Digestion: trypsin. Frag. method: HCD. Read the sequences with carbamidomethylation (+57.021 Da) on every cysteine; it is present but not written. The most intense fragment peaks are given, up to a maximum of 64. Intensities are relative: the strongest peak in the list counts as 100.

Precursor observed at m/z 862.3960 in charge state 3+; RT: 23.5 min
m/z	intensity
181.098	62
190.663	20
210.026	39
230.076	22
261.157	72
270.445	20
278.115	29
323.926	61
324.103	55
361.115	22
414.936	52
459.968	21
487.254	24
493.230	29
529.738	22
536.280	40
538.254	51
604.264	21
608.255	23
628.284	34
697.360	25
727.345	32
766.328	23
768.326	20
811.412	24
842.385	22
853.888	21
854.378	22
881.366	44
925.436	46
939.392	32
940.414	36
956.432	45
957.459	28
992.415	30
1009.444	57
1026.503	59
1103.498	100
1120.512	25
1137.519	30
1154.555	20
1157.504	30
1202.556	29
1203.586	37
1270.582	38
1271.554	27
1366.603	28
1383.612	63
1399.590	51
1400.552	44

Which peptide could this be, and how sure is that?
YNVNHVDNFVNDQTNNSSYVNK (prob. 0.99)

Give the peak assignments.
m/z 261.157: y2
m/z 697.360: y6
m/z 811.412: y7
m/z 925.436: y8
m/z 1026.503: y9
m/z 1154.555: y10
m/z 1383.612: y12
m/z 278.115: b2
m/z 628.284: b5
m/z 727.345: b6
m/z 842.385: b7
m/z 956.432: b8
m/z 1103.498: b9
m/z 1202.556: b10
m/z 1009.444: y9-17
m/z 1137.519: y10-17
m/z 1366.603: y12-17
m/z 939.392: b8-17